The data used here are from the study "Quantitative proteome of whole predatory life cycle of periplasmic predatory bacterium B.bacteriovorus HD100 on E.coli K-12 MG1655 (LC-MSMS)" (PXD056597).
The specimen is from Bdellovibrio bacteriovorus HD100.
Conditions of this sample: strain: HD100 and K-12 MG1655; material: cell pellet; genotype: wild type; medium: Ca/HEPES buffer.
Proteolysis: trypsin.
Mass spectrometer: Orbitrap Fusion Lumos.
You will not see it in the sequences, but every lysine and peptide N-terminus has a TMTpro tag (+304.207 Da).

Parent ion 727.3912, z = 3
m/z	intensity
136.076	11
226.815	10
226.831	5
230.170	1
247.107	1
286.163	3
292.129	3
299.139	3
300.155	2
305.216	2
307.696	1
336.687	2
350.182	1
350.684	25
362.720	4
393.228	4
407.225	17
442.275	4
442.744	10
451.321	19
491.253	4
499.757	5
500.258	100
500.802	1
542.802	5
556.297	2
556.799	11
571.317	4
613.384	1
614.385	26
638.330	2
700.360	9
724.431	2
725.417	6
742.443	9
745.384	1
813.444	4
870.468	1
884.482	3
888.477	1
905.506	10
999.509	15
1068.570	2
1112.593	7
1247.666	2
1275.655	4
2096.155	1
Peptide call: HEELADLYYQYK (99%)
Chemical formula: C89[13C]14H152N18[15N]4O29 | Calculated monoisotopic mass: 2179.1447 Da | Intensity explained: 87% | Bonds covered: 11 of 11 | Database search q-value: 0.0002 | From protein: Putative TPR domain protein (Bd0123, Q6MRG2) | Protein positions: 122-133 | Organism: Bdellovibrio bacteriovorus | Order taken from the database: none
What each peak is:
- 136.08: Imm-Y
- 286.16: b2²⁺
- 292.13: int(YQ)
- 300.16: int(LAD)
- 305.22: whole tag
- 307.70: y2²⁺
- 350.68: b3²⁺
- 407.23: b4²⁺
- 442.28: b1
- 442.74: b5²⁺
- 451.32: y1
- 491.25: b6-H2O²⁺
- 500.26: b6²⁺
- 556.80: b7²⁺
- 571.32: b2
- 614.39: y2
- 638.33: b8²⁺
- 700.36: b3
- 724.43: y3-H2O
- 725.42: y3-NH3
- 742.44: y3
- 813.44: b4
- 884.48: b5
- 888.48: y4-NH3
- 905.51: y4
- 999.51: b6
- 1068.57: y5
- 1112.59: b7
- 1247.67: a8
- 1275.66: b8